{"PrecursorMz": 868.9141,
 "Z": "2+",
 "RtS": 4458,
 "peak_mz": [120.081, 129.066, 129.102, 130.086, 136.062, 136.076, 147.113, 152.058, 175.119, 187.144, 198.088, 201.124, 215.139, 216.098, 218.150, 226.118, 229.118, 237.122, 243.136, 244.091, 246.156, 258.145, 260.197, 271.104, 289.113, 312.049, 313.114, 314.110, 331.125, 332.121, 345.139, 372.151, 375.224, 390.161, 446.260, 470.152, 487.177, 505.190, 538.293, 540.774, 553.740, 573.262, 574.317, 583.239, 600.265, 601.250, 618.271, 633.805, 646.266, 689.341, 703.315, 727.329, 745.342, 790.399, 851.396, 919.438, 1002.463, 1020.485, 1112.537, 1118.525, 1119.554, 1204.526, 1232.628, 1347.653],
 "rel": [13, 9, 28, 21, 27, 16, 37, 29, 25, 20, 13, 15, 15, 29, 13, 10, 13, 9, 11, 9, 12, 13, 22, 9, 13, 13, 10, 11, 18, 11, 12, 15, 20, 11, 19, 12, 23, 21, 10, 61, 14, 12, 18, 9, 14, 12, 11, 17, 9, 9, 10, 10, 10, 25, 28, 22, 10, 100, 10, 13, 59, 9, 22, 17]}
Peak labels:
147.113: y1
375.224: y3
446.260: y4
574.317: y5
689.341: y6
790.399: y7
919.438: y8
1020.485: y9
1119.554: y10
1232.628: y11
1347.653: y12
289.113: b3
390.161: b4
505.190: b5
618.271: b6
129.102: y1-H2O
130.086: y1-NH3
258.145: y2-H2O
1002.463: y9-H2O
271.104: b3-H2O
372.151: b4-H2O
487.177: b5-H2O
600.265: b6-H2O
601.250: b6-NH3
198.088: internal NT-H2O
201.124: internal VT
216.098: internal NT
229.118: internal DL
244.091: internal DQ
313.114: internal NTD-H2O
331.125: internal NTD
345.139: internal TDQ
Proposed peptide: SSNTDLVTETDQAVEK, probability 0.99
Modifications: none | Monoisotopic mass: 1735.8112 Da | Mass error: +1.4 ppm | Share of listed intensity explained: 57% | Cleavages seen: 12 of 15 | From protein: Inositol monophosphatase ttx-7 (ttx-7, Q19420) | Location: 43-58 | Precursor neutral mass: 1735.814 Da

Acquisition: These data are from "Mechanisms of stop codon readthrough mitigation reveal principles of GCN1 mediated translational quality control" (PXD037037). Species listed for the study: Caenorhabditis elegans and Homo sapiens. Digestion of the proteins employed trypsin. MS2 spectra: HCD, acquired on Q Exactive HF.